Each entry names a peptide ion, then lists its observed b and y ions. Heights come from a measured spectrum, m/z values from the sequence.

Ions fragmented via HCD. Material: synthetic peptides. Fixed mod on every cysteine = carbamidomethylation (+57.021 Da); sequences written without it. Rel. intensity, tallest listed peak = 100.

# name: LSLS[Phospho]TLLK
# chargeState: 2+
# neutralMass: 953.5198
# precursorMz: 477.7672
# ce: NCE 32
| m/z | intensité | attribution |
| ---: | ---: | ---: |
| 147.113 | 57 | y1 |
| 201.123 | 87 | b2 |
| 260.197 | 49 | y2 |
| 373.281 | 18 | y3 |
| 421.225 | 7 | y7(2+) |
| 474.329 | 36 | y4 |
| 641.327 | 34 | y5 |
| 841.443 | 100 | y7 |

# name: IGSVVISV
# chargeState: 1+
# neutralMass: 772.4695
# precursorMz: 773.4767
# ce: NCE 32
| m/z | intensité | attribution |
| ---: | ---: | ---: |
| 171.113 | 11 | b2 |
| 205.118 | 24 | y2 |
| 258.145 | 34 | b3 |
| 318.202 | 8 | y3 |
| 357.213 | 73 | b4 |
| 417.271 | 4 | y4 |
| 456.282 | 100 | b5 |
| 569.366 | 11 | b6 |
| 656.398 | 4 | b7 |

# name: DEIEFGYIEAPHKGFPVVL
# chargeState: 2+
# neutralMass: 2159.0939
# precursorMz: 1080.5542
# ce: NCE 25
| m/z | intensité | attribution |
| ---: | ---: | ---: |
| 231.170 | 11 | y2 |
| 245.077 | 37 | b2 |
| 358.161 | 37 | b3 |
| 427.292 | 100 | y4 |
| 487.203 | 63 | b4 |
| 634.272 | 21 | b5 |
| 691.293 | 32 | b6 |
| 759.476 | 16 | y7 |
| 763.922 | 11 | y14(2+) |
| 837.456 | 26 | y15(2+) |
| 854.357 | 53 | b7 |
| 867.412 | 21 | b15(2+) |
| 896.535 | 5 | y8 |
| 901.977 | 16 | y16(2+) |
| 915.938 | 5 | b16(2+) |
| 958.519 | 11 | y17(2+) |
| 965.473 | 47 | b17(2+) |
| 967.441 | 26 | b8 |
| 993.588 | 74 | y9 |
| 1015.007 | 68 | b18(2+) |
| 1064.625 | 37 | y10 |
| 1096.483 | 21 | b9 |
| 1167.520 | 16 | b10 |
| 1193.668 | 37 | y11 |
| 1306.752 | 21 | y12 |

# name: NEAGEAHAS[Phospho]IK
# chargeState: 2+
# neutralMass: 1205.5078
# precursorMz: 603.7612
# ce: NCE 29
| m/z | intensité | attribution |
| ---: | ---: | ---: |
| 147.113 | 18 | y1 |
| 244.093 | 100 | b2 |
| 260.197 | 9 | y2 |
| 315.130 | 38 | b3 |
| 372.151 | 4 | b4 |
| 427.195 | 6 | y3 |
| 446.700 | 4 | y8(2+) |
| 482.218 | 15 | y9(2+) |
| 501.194 | 5 | b5 |
| 635.291 | 11 | y5 |
| 706.328 | 16 | y6 |
| 709.290 | 6 | b7 |
| 780.327 | 6 | b8 |
| 835.371 | 6 | y7 |
| 892.392 | 51 | y8 |
| 963.430 | 73 | y9 |

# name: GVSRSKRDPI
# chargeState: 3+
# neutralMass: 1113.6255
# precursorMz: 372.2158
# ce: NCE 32
| m/z | intensité | attribution |
| ---: | ---: | ---: |
| 132.102 | 5 | y1 |
| 157.097 | 7 | b2 |
| 229.155 | 25 | y2 |
| 244.135 | 3 | b5(2+) |
| 308.182 | 4 | b6(2+) |
| 386.233 | 7 | b7(2+) |
| 436.259 | 4 | y7(2+) |
| 443.746 | 26 | b8(2+) |
| 479.775 | 100 | y8(2+) |
| 487.262 | 4 | b5 |
| 492.273 | 4 | b9(2+) |
| 529.309 | 6 | y9(2+) |
| 615.357 | 4 | b6 |
| 715.410 | 7 | y6 |

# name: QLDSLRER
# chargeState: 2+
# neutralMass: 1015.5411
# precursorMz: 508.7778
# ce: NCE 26
| m/z | intensité | attribution |
| ---: | ---: | ---: |
| 175.119 | 35 | y1 |
| 242.150 | 7 | b2 |
| 304.162 | 9 | y2 |
| 330.693 | 100 | y5(2+) |
| 357.177 | 4 | b3 |
| 388.206 | 13 | y6(2+) |
| 444.749 | 3 | y7(2+) |
| 660.379 | 16 | y5 |
| 713.394 | 3 | b6 |
| 775.406 | 12 | y6 |
| 842.437 | 27 | b7 |

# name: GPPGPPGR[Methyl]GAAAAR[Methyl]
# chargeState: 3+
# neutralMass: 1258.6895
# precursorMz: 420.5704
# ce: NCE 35
| m/z | intensité | attribution |
| ---: | ---: | ---: |
| 155.081 | 33 | b2 |
| 189.135 | 17 | y1 |
| 252.134 | 5 | b3 |
| 309.156 | 2 | b4 |
| 402.246 | 2 | y4 |
| 427.751 | 7 | y9(2+) |
| 473.283 | 2 | y5 |
| 476.278 | 15 | y10(2+) |
| 504.789 | 25 | y11(2+) |
| 530.305 | 12 | y6 |
| 536.288 | 1 | b13(2+) |
| 553.315 | 100 | y12(2+) |

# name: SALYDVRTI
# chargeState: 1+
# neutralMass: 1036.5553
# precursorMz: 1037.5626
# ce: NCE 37
| m/z | intensité | attribution |
| ---: | ---: | ---: |
| 159.076 | 11 | b2 |
| 233.150 | 9 | y2 |
| 272.160 | 27 | b3 |
| 389.251 | 9 | y3 |
| 435.224 | 4 | b4 |
| 488.319 | 100 | y4 |
| 550.251 | 13 | b5 |
| 603.346 | 3 | y5 |
| 805.420 | 11 | b7 |

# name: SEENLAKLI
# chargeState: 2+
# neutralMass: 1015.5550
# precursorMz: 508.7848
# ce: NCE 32
| m/z | intensité | attribution |
| ---: | ---: | ---: |
| 132.102 | 37 | y1 |
| 217.082 | 100 | b2 |
| 245.186 | 30 | y2 |
| 346.124 | 16 | b3 |
| 373.281 | 39 | y3 |
| 444.318 | 40 | y4 |
| 460.167 | 14 | b4 |
| 557.402 | 12 | y5 |
| 573.251 | 21 | b5 |
| 644.289 | 15 | b6 |
| 671.445 | 18 | y6 |
| 772.384 | 5 | b7 |
| 800.488 | 29 | y7 |
| 885.468 | 21 | b8 |

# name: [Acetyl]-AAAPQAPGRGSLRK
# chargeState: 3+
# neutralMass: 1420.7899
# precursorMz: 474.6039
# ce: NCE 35
| m/z | intensité | attribution |
| ---: | ---: | ---: |
| 185.092 | 50 | b2 |
| 256.129 | 6 | b3 |
| 435.767 | 8 | y8(2+) |
| 471.286 | 21 | y9(2+) |
| 535.315 | 20 | y10(2+) |
| 560.352 | 2 | y5 |
| 583.841 | 100 | y11(2+) |
| 619.360 | 10 | y12(2+) |
| 654.878 | 9 | y13(2+) |

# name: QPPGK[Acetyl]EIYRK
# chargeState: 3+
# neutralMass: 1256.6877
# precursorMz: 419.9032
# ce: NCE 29
| m/z | intensité | attribution |
| ---: | ---: | ---: |
| 147.113 | 6 | y1 |
| 233.642 | 1 | y3(2+) |
| 290.184 | 5 | y4(2+) |
| 303.214 | 3 | y2 |
| 439.758 | 6 | y6(2+) |
| 466.277 | 24 | y3 |
| 468.269 | 17 | y7(2+) |
| 516.795 | 100 | y8(2+) |
| 556.298 | 2 | b9(2+) |
| 565.322 | 4 | y9(2+) |
| 579.361 | 18 | y4 |
| 708.404 | 21 | y5 |
| 878.509 | 3 | y6 |
| 935.531 | 11 | y7 |

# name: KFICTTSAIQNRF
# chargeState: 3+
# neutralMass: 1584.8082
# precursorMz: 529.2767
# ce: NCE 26
| m/z | intensité | attribution |
| ---: | ---: | ---: |
| 166.086 | 8 | y1 |
| 282.648 | 7 | y4(2+) |
| 322.187 | 3 | y2 |
| 339.190 | 19 | y5(2+) |
| 374.709 | 3 | y6(2+) |
| 376.194 | 2 | b6(2+) |
| 389.255 | 5 | b3 |
| 418.225 | 4 | y7(2+) |
| 419.710 | 2 | b7(2+) |
| 436.230 | 29 | y3 |
| 455.229 | 5 | b8(2+) |
| 468.749 | 2 | y8(2+) |
| 511.771 | 2 | b9(2+) |
| 549.285 | 4 | b4 |
| 564.289 | 100 | y4 |
| 650.333 | 6 | b5 |
| 677.373 | 32 | y5 |
| 710.872 | 6 | b12(2+) |
| 748.410 | 14 | y6 |
| 751.381 | 8 | b6 |
| 835.442 | 18 | y7 |
| 838.413 | 11 | b7 |
| 909.450 | 45 | b8 |
| 936.490 | 2 | y8 |
| 1022.534 | 5 | b9 |

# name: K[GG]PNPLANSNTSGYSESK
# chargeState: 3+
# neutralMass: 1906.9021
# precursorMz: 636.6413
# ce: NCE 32
| m/z | intensité | attribution |
| ---: | ---: | ---: |
| 147.113 | 8 | y1 |
| 234.145 | 43 | y2 |
| 276.150 | 5 | b4(2+) |
| 332.692 | 6 | b5(2+) |
| 340.198 | 21 | b2 |
| 363.187 | 9 | y3 |
| 368.211 | 2 | b6(2+) |
| 425.233 | 4 | b7(2+) |
| 450.219 | 41 | y4 |
| 454.241 | 62 | b3 |
| 468.749 | 8 | b8(2+) |
| 525.770 | 2 | b9(2+) |
| 551.294 | 30 | b4 |
| 576.294 | 6 | b10(2+) |
| 613.283 | 23 | y5 |
| 664.378 | 37 | b5 |
| 670.304 | 77 | y6 |
| 735.415 | 58 | b6 |
| 757.336 | 100 | y7 |
| 849.458 | 23 | b7 |
| 858.384 | 53 | y8 |
| 936.490 | 11 | b8 |
| 972.427 | 26 | y9 |
| 1050.533 | 6 | b9 |
| 1059.459 | 21 | y10 |
| 1173.502 | 12 | y11 |
| 1244.539 | 8 | y12 |

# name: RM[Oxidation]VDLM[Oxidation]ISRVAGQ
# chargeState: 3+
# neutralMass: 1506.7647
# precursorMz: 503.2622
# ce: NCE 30
| m/z | intensité | attribution |
| ---: | ---: | ---: |
| 147.076 | 70 | y1 |
| 204.098 | 27 | y2 |
| 259.623 | 6 | b4(2+) |
| 275.135 | 4 | y3 |
| 309.172 | 1 | y6(2+) |
| 316.165 | 5 | b5(2+) |
| 365.714 | 2 | y7(2+) |
| 374.203 | 2 | y4 |
| 389.683 | 17 | b6(2+) |
| 403.212 | 5 | b3 |
| 439.232 | 6 | y8(2+) |
| 518.239 | 57 | b4 |
| 530.305 | 13 | y5 |
| 553.287 | 8 | y10(2+) |
| 567.792 | 18 | b9(2+) |
| 617.337 | 97 | y6 |
| 631.323 | 100 | b5 |
| 652.844 | 42 | b11(2+) |
| 681.355 | 45 | b12(2+) |
| 730.421 | 71 | y7 |
| 778.359 | 28 | b6 |
| 877.456 | 6 | y8 |